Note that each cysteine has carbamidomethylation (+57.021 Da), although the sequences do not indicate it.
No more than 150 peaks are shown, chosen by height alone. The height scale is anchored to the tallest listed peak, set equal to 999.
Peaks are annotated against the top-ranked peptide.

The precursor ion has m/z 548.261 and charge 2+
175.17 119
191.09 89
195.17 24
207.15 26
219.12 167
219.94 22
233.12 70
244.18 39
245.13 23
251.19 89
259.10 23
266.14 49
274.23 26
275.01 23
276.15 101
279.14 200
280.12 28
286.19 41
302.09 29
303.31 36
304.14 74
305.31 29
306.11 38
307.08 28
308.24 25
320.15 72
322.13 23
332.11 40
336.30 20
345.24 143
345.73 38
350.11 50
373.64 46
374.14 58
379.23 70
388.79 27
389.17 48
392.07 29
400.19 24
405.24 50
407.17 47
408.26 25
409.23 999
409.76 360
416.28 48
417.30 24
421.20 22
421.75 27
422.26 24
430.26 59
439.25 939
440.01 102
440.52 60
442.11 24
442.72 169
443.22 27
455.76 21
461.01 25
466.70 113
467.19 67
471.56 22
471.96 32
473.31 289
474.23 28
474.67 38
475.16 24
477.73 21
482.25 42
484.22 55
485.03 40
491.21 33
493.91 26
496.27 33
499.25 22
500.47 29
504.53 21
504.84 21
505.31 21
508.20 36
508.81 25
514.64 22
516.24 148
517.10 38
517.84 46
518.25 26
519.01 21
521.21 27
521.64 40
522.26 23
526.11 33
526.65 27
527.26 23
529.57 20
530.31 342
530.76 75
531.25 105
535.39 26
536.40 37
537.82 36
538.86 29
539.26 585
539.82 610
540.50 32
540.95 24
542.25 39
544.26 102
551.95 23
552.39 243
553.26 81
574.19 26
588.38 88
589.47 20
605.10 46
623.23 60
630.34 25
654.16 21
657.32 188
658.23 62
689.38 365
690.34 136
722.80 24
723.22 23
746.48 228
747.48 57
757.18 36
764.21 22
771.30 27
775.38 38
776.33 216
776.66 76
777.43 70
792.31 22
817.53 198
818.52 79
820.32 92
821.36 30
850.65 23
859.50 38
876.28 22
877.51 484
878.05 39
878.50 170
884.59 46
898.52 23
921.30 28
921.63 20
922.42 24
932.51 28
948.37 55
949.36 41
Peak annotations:
mz,ion
175.17,y1 +R
276.15,y2 +T
439.25,y3 +Y
552.39,y4 +I
689.38,y5 +H
345.24,y5(2+)
746.48,y6 +G
817.53,y7 +A
409.23,y7(2+)
932.51,y8 +D
466.70,y8(2+)
279.14,b2 +YD
350.11,b3 +A
407.17,b4 +G
544.26,b5 +H
657.32,b6 +I
820.32,b7 +Y
389.17,b4-H2O
251.19,a2
516.24,a5
539.26,prec-H2O(2+)
553.26,y4 iso1
658.23,b6 iso1
690.34,y5 iso1
747.48,y6 iso1
818.52,y7 iso1
821.36,b7 iso1
Rank 1: YDAGHIYTR (almost certain)
Chemical formula: C49H70N14O15; Matched intensity: 44%; Cleavages seen: 8 of 8; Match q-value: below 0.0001; Taxon: Prymnesium parvum; Precursor neutral mass: 1094.507 Da; Order not fixed by the main ion series: none

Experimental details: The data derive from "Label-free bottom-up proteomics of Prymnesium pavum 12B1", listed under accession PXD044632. Organism(s): Prymnesium parvum. The digestion used trypsin. Peptides were fragmented with CID and the spectra were recorded on Orbitrap Fusion. Fragment tolerance: 0.5 m/z.